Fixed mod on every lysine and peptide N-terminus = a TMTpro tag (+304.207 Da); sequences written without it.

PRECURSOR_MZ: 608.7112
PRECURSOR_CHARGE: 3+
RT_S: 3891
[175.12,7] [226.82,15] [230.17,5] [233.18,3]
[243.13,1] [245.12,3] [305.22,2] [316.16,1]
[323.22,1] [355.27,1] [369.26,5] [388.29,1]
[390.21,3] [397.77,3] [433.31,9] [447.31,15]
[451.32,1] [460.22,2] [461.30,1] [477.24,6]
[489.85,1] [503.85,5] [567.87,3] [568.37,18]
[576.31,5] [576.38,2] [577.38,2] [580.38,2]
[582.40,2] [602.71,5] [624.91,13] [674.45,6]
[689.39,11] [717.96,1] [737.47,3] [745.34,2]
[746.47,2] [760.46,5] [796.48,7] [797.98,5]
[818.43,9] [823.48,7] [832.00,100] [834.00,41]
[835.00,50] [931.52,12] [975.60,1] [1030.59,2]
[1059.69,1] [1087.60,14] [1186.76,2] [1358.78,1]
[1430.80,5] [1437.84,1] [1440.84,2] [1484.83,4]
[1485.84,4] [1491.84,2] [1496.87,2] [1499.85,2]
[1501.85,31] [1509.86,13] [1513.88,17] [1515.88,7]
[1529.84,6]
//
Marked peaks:
| m/z | ion |
|---|---|
| 175.12 | y(1) |
| 390.21 | y(4) |
| 477.24 | y(5) |
| 576.31 | y(6) |
| 689.39 | y(7) |
| 818.43 | y(8) |
| 931.52 | y(9) |
| 1030.59 | y(10) |
| 1087.60 | y(11) |
| 369.26 | b(1)(2+) |
| 397.77 | b(2)(2+) |
| 447.31 | b(3)(2+) |
| 503.85 | b(4)(2+) |
| 568.37 | b(5)(2+) |
| 624.91 | b(6)(2+) |
| 674.45 | b(7)(2+) |
| 717.96 | b(8)(2+) |
| 746.47 | b(9)(2+) |
| 245.12 | y(2)-17 |
| 316.16 | y(3)-17 |
| 460.22 | y(5)-17 |
| 737.47 | b(9)-18(2+) |
| 602.71 | precursor-18(3+) |
| 305.22 | whole tag |
Proposed sequence: KGVIEIVSGASR (0.99)
PTMs: only the fixed ones
Elemental formula: C68[13C]14H144N18[15N]4O23
Theoretical neutral mass: 1823.1126 Da
Mass error: -0.4 ppm
Share of listed intensity explained: 29%
Observed mass: 1823.112 Da
Stretches of unproven order: A10-S11

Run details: The protease here was trypsin. MS instrument: Orbitrap Fusion Lumos.